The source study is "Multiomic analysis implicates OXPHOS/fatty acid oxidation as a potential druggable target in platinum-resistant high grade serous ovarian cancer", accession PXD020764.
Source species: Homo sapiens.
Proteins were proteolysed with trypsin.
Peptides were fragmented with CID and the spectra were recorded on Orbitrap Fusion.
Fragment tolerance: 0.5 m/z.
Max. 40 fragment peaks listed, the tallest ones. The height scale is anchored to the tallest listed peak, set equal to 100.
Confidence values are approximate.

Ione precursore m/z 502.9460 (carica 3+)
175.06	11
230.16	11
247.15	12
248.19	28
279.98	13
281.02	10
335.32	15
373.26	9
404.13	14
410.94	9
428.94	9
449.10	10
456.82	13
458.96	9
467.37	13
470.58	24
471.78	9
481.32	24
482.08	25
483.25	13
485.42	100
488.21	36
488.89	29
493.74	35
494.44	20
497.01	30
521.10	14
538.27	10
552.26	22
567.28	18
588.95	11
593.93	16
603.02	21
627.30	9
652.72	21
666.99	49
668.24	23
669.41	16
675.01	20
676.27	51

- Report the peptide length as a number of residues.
  The peptide has 10 residues.

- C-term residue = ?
  R = arginine.

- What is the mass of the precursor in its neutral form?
  By the relation M = (m/z − 1.00728) × 3, M is 1505.816 Da.

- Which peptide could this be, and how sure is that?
  [TMT6plex]-RPGEK[Acetyl]TYTQR [confident, 99%]

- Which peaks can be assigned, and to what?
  {"y1": 175.06, "b4^2": 335.32, "y3": 404.13, "parent-H2O^3": 497.01, "b7^2 or y9-H2O^2": 552.26, "y4": 567.28, "b8-H2O^2": 593.93, "b8^2": 603.02, "b9^2": 666.99}

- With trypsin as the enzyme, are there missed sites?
  No.

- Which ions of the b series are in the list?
  b4, b8 and b9.

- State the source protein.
  Splicing factor, proline- and glutamine-rich (SFPQ, P23246), residues 287 to 296.